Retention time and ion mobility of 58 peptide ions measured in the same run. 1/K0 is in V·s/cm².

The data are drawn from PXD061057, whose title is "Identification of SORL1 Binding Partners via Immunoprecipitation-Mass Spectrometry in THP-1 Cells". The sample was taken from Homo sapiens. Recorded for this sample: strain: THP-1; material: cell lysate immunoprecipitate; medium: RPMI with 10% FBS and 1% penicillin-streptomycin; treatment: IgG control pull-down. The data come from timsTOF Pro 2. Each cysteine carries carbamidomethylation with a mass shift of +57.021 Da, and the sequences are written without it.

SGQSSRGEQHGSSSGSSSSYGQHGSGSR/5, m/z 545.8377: 2.1 min, 1/K0 0.847
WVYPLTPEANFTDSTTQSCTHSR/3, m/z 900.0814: 28.6 min, 1/K0 1.105
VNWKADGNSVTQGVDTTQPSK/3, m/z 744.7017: 15.7 min, 1/K0 0.905
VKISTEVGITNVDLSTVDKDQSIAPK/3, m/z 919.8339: 26.7 min, 1/K0 1.028
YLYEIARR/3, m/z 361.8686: 14.4 min, 1/K0 0.713
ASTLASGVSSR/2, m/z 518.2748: 8.7 min, 1/K0 0.843
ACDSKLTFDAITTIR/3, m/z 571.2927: 23.9 min, 1/K0 0.825
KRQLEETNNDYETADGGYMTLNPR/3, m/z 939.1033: 18.4 min, 1/K0 0.960
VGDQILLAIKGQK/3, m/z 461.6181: 23.9 min, 1/K0 0.790
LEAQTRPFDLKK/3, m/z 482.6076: 13.3 min, 1/K0 0.755
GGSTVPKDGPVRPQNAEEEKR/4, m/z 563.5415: 7.6 min, 1/K0 0.839
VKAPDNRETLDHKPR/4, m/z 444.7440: 6.4 min, 1/K0 0.759
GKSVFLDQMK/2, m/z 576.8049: 14.9 min, 1/K0 0.883
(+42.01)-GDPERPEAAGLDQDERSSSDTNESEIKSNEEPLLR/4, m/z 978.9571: 21.3 min, 1/K0 1.054
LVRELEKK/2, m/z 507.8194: 6.3 min, 1/K0 0.862
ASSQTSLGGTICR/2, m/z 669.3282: 12.0 min, 1/K0 0.948
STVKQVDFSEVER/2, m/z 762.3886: 15.7 min, 1/K0 1.016
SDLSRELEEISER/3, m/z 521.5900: 25.1 min, 1/K0 0.775
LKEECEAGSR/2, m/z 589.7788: 5.1 min, 1/K0 0.876
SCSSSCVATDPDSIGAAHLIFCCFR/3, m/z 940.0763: 34.0 min, 1/K0 1.112
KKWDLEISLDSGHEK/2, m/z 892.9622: 19.6 min, 1/K0 1.091
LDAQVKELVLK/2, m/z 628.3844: 20.7 min, 1/K0 0.939
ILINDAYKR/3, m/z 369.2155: 13.5 min, 1/K0 0.715
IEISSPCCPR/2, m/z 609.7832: 14.3 min, 1/K0 0.886
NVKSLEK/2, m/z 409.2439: 1.2 min, 1/K0 0.749
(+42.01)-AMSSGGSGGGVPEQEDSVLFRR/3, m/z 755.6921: 25.4 min, 1/K0 1.003
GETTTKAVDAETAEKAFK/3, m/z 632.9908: 13.6 min, 1/K0 0.903
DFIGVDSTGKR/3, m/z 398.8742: 13.7 min, 1/K0 0.717
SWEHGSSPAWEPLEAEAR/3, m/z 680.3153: 24.5 min, 1/K0 0.851
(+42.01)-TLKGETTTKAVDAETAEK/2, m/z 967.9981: 13.7 min, 1/K0 1.176
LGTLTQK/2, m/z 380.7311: 8.1 min, 1/K0 0.722
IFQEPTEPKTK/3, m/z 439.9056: 11.0 min, 1/K0 0.773
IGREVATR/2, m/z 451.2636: 5.9 min, 1/K0 0.802
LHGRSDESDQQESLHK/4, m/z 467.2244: 5.6 min, 1/K0 0.780
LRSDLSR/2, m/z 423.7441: 6.1 min, 1/K0 0.788
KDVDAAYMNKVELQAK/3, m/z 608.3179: 16.3 min, 1/K0 0.896
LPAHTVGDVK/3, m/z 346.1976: 8.6 min, 1/K0 0.737
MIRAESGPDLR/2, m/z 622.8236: 11.7 min, 1/K0 0.938
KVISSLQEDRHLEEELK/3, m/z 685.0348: 16.7 min, 1/K0 0.901
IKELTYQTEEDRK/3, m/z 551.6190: 9.5 min, 1/K0 0.817
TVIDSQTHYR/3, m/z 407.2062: 8.7 min, 1/K0 0.746
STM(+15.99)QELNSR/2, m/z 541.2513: 6.0 min, 1/K0 0.843
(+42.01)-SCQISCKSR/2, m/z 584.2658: 6.9 min, 1/K0 0.898
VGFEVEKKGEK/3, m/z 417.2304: 7.8 min, 1/K0 0.719
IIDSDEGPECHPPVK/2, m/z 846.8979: 12.2 min, 1/K0 1.055
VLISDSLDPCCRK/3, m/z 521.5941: 18.9 min, 1/K0 0.778
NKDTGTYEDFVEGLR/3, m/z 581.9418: 25.0 min, 1/K0 0.832
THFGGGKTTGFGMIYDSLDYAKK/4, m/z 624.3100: 26.1 min, 1/K0 0.944
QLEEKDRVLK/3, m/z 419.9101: 7.5 min, 1/K0 0.714
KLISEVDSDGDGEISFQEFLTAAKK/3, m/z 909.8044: 32.8 min, 1/K0 1.075
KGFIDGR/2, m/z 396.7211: 7.9 min, 1/K0 0.741
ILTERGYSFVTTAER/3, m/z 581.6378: 21.0 min, 1/K0 0.792
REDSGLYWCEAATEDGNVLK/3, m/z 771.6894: 25.8 min, 1/K0 0.918
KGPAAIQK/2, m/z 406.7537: 2.2 min, 1/K0 0.750
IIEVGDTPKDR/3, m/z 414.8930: 10.9 min, 1/K0 0.746
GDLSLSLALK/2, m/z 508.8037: 27.7 min, 1/K0 0.834
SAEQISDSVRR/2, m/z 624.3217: 8.1 min, 1/K0 0.931
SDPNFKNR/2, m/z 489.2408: 5.4 min, 1/K0 0.796